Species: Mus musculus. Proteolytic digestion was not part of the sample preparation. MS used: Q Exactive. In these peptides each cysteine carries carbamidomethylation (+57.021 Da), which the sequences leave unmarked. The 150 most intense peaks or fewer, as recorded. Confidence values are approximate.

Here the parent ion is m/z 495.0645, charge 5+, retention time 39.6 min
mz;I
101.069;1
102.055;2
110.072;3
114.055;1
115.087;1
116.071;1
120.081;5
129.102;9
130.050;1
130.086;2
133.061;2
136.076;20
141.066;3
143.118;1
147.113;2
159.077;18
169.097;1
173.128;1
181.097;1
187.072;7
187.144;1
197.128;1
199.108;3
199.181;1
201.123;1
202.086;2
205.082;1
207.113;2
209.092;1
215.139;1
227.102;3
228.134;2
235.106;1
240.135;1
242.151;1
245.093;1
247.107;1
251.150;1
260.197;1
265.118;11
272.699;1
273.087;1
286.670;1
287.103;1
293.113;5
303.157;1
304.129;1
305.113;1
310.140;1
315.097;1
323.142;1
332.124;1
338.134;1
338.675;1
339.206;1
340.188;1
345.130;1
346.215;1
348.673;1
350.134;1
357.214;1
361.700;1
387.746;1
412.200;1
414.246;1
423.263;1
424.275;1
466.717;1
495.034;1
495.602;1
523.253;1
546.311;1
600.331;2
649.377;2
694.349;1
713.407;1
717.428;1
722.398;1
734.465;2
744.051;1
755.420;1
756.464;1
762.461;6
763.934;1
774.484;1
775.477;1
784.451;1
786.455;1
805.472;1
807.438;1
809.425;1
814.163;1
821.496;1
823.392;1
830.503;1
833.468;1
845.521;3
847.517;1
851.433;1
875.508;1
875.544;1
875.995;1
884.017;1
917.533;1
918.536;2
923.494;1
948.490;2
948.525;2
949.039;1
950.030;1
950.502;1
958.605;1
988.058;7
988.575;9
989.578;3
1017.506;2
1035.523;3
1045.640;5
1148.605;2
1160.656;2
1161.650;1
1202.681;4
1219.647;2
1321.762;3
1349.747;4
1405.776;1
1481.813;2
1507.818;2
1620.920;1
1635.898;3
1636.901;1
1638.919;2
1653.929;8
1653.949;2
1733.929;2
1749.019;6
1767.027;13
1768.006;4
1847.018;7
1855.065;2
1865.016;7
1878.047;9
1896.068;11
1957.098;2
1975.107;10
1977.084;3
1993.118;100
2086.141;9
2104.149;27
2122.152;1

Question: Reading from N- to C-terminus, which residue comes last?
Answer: It is lysine (K).

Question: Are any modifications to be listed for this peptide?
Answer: None to report.

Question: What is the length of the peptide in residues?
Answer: Residue count: 21.

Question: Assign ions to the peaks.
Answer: imm(E) 102.06 | imm(H) 110.07 | y1-H2O 129.10 | y1-NH3 130.09 | imm(Y) 136.08 | y1 147.11 | a2 159.08 | int(IS-CO) 173.13 | b2 187.07 | int(EP-CO) 199.11 | int(IS) 201.12 | int(AY-CO) 207.11 | int(EP-H2O) 209.09 | int(EP) 227.10 | int(AY) 235.11 | int(LH) 251.15 | y2 260.20 | int(YE-CO) 265.12 | y4 2+ 272.70 | int(YE) 293.11 | b3-H2O 332.12 | int(PEI) 340.19 | b3 350.13 | y6 2+ 387.75 | int(ERK) 414.25 | y7 2+ 423.26 | y6 774.48 | y7 845.52 | y15-NH3 2+ 875.51 | y15 2+ 884.02 | y8 958.61 | y17-H2O 2+ 988.06 | y9 1045.64 | y10 1160.66 | y10 13C 1161.65 | y14 1653.95 | y15-H2O 1749.02 | y15 1767.03 | y16-H2O 1878.05 | y16 1896.07 | y17-H2O 1975.11 | y17 1993.12 | y18-H2O 2104.15 | y18 2122.15

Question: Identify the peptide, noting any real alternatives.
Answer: {"DAYEPEISRLHDSLATERKIK": "confident"}

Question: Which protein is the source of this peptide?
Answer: Signal peptidase complex subunit 2 (Spcs2, Q9CYN2), residues 206 to 226.

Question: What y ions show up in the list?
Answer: y1, y2, y4, y6, y7, y8, y9, y10, y14, y15, y16, y17 and y18.